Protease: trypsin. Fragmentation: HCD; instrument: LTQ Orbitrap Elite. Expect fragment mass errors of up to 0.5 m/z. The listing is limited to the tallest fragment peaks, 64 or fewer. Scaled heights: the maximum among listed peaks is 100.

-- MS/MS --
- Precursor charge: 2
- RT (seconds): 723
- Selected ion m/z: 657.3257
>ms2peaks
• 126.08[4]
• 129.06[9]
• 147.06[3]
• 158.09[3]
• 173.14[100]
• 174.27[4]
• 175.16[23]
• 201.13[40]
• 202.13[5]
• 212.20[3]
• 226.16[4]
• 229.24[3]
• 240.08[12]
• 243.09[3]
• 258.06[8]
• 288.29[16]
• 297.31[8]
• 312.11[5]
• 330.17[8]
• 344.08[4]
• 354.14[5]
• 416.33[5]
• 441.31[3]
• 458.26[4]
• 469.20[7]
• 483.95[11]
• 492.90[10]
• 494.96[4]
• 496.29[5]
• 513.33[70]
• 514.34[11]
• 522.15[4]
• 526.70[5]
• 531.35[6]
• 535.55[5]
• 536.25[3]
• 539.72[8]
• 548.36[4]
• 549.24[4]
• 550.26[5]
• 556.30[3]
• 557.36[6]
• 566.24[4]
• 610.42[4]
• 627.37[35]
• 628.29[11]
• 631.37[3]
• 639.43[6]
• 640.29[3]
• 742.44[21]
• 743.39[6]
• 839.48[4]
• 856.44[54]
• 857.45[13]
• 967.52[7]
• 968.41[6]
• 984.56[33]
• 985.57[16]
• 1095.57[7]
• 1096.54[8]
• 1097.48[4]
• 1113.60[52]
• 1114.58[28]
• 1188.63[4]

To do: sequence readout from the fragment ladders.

The precursor, m/z 657.3257 with charge state 2+, has neutral mass 1312.637 Da.

y-ion series, C-terminus onward, starting at 19.018 (water plus a proton):
y1 175.16: +156.14 = R
y2 288.29: +113.13 = L/I
y3 416.33: +128.04 = K/Q
y4 513.33: +97.00 = P
y5 627.37: +114.04 = N
y6 742.44: +115.07 = D
y7 856.44: +114.00 = N
y8 984.56: +128.12 = K/Q
y9 1113.60: +129.04 = E
MH+ minus the last y ion: 200.04 = a gap that could be A + E, or C + P, or L/I + S, or T + V

The b-ion series, read from the N-terminus, with a start of 1.007 (one proton):
b2 201.13: +200.12 = a gap that could be A + E, or C + P, or L/I + S, or T + V
b3 330.17: +129.04 = E
b4 458.26: +128.09 = K/Q

Result: [gap 200.12]E(K/Q)NDNP(K/Q)LR, incomplete where a mass is shown. Read L as L or I.

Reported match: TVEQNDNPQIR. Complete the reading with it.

The gap of 200.12 is TV, calculated 200.116.
The whole peptide comes to 1312.637 Da, against 1312.637 measured.

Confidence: 99%
Ion assignments: 175.16 (y1), 288.29 (y2), 416.33 (y3), 513.33 (y4), 627.37 (y5), 742.44 (y6), 856.44 (y7), 984.56 (y8), 492.90 (y8++), 1113.60 (y9), 557.36 (y9++), 201.13 (b2), 330.17 (b3), 458.26 (b4), 158.09 (y1-NH3), 496.29 (y4-NH3), 610.42 (y5-NH3), 839.48 (y7-NH3), 967.52 (y8-NH3), 483.95 (y8-H2O++), 1095.57 (y9-H2O), 1096.54 (y9-NH3), 312.11 (b3-H2O), 441.31 (b4-NH3), 173.14 (a2), 514.34 (y4 iso1), 628.29 (y5 iso1), 743.39 (y6 iso1), 857.45 (y7 iso1), 985.57 (y8 iso1), 1097.48 (y9-NH3 iso1), 1114.58 (y9 iso1)